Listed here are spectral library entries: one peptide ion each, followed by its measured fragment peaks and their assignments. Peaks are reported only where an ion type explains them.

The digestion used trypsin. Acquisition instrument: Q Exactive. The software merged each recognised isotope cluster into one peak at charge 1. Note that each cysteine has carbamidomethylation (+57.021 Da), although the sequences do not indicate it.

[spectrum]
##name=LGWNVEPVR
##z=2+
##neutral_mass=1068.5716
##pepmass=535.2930
102.0551,6 = imm E
143.1171,6 = a2+
159.0913,100 = imm W
171.1131,7 = b2+
175.1183,24 = y1+
244.1079,10 = int GW
301.1275,4 = int WN
354.2128,4 = y3-NH3+
357.1918,5 = b3+
371.2390,57 = y3+
441.7266,7 = y7-NH3++
471.2323,4 = b4+
482.2710,9 = y4-H2O+
500.2799,34 = y4+
599.3480,32 = y5+
713.3887,64 = y6+
899.4617,7 = y7+
956.4843,25 = y8+
Assignment confidence: 99%

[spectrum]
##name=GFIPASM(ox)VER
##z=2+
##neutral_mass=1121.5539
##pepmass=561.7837
102.0555,1 = imm E
120.0810,10 = imm F
175.1187,13 = y1+
177.1018,28 = a2+
205.0967,25 = b2+
256.1277,2 = int PAS
304.1619,2 = y2+
318.1792,2 = b3+
486.2667,2 = b5+
573.2963,11 = b6+
637.2961,14 = y5+
644.3352,8 = y6-CH4SO+
708.3301,12 = y6+
741.3857,82 = y7-CH4SO+
787.3741,4 = y7-H2O+
805.3842,100 = y7+
Assignment confidence: 99%